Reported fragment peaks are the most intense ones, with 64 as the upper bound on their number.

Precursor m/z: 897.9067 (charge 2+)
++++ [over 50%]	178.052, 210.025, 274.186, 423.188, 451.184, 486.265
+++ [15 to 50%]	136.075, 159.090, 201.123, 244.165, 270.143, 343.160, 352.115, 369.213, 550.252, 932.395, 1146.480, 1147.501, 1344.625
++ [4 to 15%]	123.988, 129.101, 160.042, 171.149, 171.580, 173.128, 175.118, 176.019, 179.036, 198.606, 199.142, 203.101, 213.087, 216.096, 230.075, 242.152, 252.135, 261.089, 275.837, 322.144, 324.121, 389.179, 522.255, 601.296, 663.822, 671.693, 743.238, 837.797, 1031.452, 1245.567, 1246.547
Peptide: VTC(triox)VVVDVSEDDPDVR (90%)
Modifications: trioxidation on C3 | Monoisotopic mass: 1793.7989 Da | Taxon: Mus musculus | Residues whose order the peaks leave open: V1-T2, S9-D11, P13-D14
Matched peaks:
- y1, 175.118
- y2, 274.186
- y4, 486.265
- y5, 601.296
- y8, 932.395
- y9, 1031.452
- y10, 1146.480
- y11, 1245.567
- y12, 1344.625
- b2, 201.123
- b3, 352.115
- b4, 451.184
- b5, 550.252
- a2, 173.128
- a3, 324.121
- a4, 423.188
- a5, 522.255
- int VV-CO, 171.149
- int VV, 199.142
- int DP, 213.087

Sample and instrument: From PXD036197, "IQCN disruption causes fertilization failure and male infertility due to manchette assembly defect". The sample comes from Mus musculus. The study examines how loss of the IQ-motif protein IQCN causes sperm head defects and fertilization failure. Calmodulin was immunoprecipitated from testes of wild-type and Iqcn knockout mice (two per group) and co-precipitated proteins were quantified label-free by LC-MS to find calmodulin-binding proteins altered by IQCN loss. Sample details: strain: C57BL/6J; material: testis; time: 8 weeks of age; extract: calmodulin immunoprecipitation eluate. The proteins were cleaved with trypsin. MS instrument: Q Exactive HF. Fragments with a clear isotope pattern were recalculated as singly charged ions.